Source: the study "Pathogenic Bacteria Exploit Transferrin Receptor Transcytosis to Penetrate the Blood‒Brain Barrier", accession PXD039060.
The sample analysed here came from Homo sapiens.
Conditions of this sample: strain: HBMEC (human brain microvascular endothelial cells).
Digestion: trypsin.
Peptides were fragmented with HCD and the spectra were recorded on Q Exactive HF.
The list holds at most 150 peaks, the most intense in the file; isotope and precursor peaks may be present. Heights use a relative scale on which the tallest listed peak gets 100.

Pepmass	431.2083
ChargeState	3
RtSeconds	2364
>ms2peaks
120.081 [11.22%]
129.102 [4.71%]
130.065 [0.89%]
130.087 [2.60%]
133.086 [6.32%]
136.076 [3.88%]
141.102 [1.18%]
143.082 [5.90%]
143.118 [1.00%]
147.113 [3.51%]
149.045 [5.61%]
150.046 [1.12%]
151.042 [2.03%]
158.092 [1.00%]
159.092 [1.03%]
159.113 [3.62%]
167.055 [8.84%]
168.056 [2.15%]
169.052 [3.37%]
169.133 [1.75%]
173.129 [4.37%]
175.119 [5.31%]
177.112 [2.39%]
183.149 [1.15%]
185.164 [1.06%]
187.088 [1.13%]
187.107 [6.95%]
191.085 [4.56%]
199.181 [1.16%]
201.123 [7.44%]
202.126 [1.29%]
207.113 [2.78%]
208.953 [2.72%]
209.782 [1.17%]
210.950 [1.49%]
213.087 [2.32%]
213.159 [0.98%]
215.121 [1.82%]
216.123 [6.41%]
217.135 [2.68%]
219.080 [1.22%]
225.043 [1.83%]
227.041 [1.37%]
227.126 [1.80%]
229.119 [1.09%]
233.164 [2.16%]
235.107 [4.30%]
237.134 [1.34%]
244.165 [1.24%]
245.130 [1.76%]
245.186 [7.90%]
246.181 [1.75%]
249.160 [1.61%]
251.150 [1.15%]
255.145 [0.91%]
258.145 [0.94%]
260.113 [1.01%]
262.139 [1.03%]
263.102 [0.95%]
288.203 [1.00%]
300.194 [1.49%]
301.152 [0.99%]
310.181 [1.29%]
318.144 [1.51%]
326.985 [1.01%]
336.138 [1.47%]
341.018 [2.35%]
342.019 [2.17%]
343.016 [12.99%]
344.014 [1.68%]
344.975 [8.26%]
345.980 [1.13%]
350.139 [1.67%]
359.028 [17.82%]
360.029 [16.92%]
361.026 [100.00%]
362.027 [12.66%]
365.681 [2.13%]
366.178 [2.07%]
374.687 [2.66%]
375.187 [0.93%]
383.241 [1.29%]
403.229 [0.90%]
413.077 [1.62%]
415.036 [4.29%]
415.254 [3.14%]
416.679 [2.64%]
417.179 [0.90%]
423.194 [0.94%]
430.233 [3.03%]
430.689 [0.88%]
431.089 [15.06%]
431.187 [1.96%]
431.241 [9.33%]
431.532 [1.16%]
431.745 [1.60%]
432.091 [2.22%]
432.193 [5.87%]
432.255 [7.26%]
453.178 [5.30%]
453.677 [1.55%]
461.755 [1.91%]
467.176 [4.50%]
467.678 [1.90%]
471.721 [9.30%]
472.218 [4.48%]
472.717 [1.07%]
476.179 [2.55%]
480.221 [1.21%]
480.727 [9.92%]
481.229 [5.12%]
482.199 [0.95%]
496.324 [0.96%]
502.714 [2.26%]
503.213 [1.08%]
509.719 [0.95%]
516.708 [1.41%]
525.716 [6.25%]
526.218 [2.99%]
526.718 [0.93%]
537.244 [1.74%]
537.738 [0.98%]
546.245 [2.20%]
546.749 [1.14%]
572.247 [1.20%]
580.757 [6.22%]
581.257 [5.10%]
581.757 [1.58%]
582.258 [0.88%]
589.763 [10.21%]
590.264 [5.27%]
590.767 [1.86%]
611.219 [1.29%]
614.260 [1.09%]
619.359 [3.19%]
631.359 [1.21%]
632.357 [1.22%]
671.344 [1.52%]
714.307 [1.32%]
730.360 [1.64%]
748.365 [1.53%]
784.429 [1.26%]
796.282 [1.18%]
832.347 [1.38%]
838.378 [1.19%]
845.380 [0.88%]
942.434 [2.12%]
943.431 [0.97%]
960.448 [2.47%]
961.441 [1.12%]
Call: ISMPDVDLHVK + a calcium ion in place of two protons (+37.947 Da) (site open) (strong, 90%)
Protein's organism: Homo sapiens
Precursor neutral mass: 1290.603 Da
Interpreted peaks:
ion	m/z
y1-H2O	129.10
y1-NH3	130.09
y1	147.11
a2	173.13
b2	201.12
b2 isotope	202.13
y2	246.18
y6-H2O 2+	365.68
y6 2+	374.69
y6 2+ isotope	375.19
y3	383.24
y7-H2O 2+	423.19
y8-H2O 2+	471.72
y8 2+	480.73
y8 2+ isotope	481.23
y4	496.32
y9-H2O 2+	537.24
y9-NH3 2+	537.74
y9 2+	546.25
y9 2+ isotope	546.75
y10-H2O 2+	580.76
y10-H2O 2+ isotope	581.26
y10-H2O 2+ 2nd isotope	581.76
y10-H2O 2+ 3rd isotope	582.26
y10 2+	589.76
y10 2+ isotope	590.26
y10 2+ 2nd isotope	590.77
y6-H2O	730.36
y6	748.37
b7	796.28
y7-H2O	845.38
y8-H2O	942.43
y8-H2O isotope	943.43
y8	960.45